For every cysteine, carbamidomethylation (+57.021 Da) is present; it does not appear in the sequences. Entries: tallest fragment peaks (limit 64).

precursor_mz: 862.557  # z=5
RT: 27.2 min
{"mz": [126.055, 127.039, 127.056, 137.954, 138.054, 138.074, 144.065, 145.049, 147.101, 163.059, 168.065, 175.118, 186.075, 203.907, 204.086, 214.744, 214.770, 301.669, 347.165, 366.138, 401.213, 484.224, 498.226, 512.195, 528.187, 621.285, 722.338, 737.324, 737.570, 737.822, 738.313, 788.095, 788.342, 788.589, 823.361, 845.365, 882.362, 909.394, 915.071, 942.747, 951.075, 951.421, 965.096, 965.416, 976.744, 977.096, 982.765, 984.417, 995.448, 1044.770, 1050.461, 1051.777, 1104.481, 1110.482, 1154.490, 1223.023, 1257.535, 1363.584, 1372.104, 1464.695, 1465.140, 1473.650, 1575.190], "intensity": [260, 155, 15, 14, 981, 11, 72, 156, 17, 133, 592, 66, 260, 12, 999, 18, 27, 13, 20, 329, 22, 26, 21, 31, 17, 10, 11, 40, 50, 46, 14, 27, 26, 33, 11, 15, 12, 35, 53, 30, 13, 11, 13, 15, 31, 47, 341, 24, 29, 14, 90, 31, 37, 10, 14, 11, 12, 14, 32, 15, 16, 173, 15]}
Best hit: ALN[Glycan:HexNAc3Hex5Fuc1]HSEYFHQCVFDLCTHHGDR, strong, 90%
Formula: C178H266N40O80S2
Monoisotopic mass: 4307.7417 Da
Intensity explained: 79%
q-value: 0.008
Source protein: Mucin-2 (Fcgbpl1, E9PVG8)
Species: Mus musculus
Precursor neutral mass: 4307.749 Da
Annotated peaks:
138.054	HexNAc fragment
144.065	HexNAc fragment
168.065	HexNAc-2H2O
175.118	y1
186.075	HexNAc-H2O
204.086	HexNAc
347.165	y3
366.138	HexHexNAc
484.224	y4
498.226	y8^2+
512.195	HexHexNAcFuc
528.187	Hex2HexNAc
621.285	y5
722.338	y6
737.324	Y1^4+
737.570	Y1^4+ isotope
737.822	Y1^4+ 2nd isotope
788.095	Y2^4+
788.342	Y2^4+ isotope
788.589	Y2^4+ 2nd isotope
882.362	y7
915.071	Y0^3+
982.765	Y1^3+
995.448	y8
1050.461	Y2^3+
1104.481	Y3^3+
1110.482	y9
1154.490	y18^2+
1223.023	y19^2+
1257.535	y10
1372.104	Y0^2+
1473.650	Y1^2+
1575.190	Y2^2+

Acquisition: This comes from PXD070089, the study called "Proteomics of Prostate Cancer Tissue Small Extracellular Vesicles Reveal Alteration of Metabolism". This one is from Mus musculus. Conditions of this sample: material: prostate tissue small extracellular vesicles; extract: ultracentrifugation with iodixanol density cushion. Proteins were cut into peptides with trypsin. The fragmentation method was HCD, and the measurements were made on Q Exactive HF.